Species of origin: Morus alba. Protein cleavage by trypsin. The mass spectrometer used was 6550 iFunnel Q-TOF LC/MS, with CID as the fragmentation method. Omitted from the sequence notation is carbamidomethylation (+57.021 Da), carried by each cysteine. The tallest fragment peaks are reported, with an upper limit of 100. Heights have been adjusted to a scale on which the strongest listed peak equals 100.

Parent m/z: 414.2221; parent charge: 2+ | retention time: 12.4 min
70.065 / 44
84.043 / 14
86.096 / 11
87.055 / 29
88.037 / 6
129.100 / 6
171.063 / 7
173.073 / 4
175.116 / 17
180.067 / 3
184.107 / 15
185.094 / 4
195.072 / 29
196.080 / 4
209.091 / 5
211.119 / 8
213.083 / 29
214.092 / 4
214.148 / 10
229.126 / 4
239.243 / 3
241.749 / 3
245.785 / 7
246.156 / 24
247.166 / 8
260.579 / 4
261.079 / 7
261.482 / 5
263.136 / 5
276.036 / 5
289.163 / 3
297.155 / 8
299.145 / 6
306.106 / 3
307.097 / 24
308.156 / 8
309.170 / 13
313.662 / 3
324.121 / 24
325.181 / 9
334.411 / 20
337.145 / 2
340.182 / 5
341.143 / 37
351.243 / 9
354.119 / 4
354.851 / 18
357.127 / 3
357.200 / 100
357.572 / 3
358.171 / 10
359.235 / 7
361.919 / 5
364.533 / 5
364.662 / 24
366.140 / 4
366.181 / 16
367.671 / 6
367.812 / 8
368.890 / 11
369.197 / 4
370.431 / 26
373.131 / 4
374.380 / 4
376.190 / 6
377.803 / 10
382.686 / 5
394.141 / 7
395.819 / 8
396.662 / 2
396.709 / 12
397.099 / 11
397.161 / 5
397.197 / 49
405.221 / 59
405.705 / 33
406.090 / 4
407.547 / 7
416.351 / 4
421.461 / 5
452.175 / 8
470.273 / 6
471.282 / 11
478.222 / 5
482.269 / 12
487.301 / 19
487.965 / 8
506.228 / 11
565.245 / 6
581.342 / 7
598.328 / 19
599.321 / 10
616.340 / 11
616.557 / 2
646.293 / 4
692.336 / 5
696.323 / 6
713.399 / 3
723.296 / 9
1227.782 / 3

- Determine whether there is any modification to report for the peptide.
  Nope.

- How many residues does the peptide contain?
  A total of 7 residues.

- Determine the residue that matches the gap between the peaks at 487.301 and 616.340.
  Delta = 129.039; match: glutamate (E) (residue mass 129.043).

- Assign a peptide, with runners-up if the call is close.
  NPEQLAR (prob. 99%)

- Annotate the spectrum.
  70.065 imm. P; 86.096 imm. L/I; 87.055 a1; 175.116 y1; 184.107 a2; 229.126 y2-17; 246.156 y2; 324.121 b3-17; 341.143 b3; 357.200 y6^2; 359.235 y3; 405.221 p-18^2; 405.705 p-17^2; 452.175 b4-17; 470.273 y4-17; 487.301 y4; 598.328 y5-18; 599.321 y5-17; 616.340 y5; 713.399 y6

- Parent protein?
  21 kDa protein (L484_011998, W9RGV6, Morus notabilis), residues 73 to 79.